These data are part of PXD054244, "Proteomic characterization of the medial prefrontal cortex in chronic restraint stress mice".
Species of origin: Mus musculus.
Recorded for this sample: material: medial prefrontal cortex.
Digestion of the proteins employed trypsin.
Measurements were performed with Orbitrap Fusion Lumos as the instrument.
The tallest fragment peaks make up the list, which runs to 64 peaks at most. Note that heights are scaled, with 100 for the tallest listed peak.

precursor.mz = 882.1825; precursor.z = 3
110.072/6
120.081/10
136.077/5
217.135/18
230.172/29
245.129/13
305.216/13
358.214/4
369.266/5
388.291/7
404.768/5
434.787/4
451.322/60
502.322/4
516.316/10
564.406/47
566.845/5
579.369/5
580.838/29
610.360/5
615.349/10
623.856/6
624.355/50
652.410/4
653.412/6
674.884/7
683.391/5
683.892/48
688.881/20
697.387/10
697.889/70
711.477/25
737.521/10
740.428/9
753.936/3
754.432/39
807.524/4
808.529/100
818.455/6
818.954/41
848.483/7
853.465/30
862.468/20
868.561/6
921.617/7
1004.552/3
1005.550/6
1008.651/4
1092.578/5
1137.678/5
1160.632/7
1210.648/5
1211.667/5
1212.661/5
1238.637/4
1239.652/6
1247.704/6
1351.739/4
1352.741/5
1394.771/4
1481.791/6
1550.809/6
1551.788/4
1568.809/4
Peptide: [TMTpro]-K[TMTpro]MYESFIESLPFLK[TMTpro]
Certainty: 99%
PTMs: a TMTpro tag on the N-terminus, a TMTpro tag on K1 and a TMTpro tag on K14
Cleavages seen: 13 of 13
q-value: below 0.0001
Protein match: cAMP-dependent protein kinase type II-beta regulatory subunit (Prkar2b, P31324)
Position in protein: 263-276
Protein's organism: Mus musculus
Measured neutral mass: 2643.526 Da
Fragment ions: 451.32 y1 | 564.41 y2 | 711.48 y3 | 808.53 y4 | 404.77 y4^2 | 921.62 y5 | 1008.65 y6 | 737.52 b1 | 369.27 b1^2 | 868.56 b2 | 434.79 b2^2 | 516.32 b3^2 | 580.84 b4^2 | 1247.70 b5 | 624.36 b5^2 | 1394.77 b6 | 697.89 b6^2 | 754.43 b7^2 | 818.95 b8^2 | 862.47 b9^2 | 615.35 b5-H2O^2 | 688.88 b6-H2O^2 | 853.47 b9-H2O^2 | 217.14 int. PF-CO | 245.13 int. PF | 358.21 int. LPF | 120.08 imm F | 136.08 imm Y | 305.22 intact tag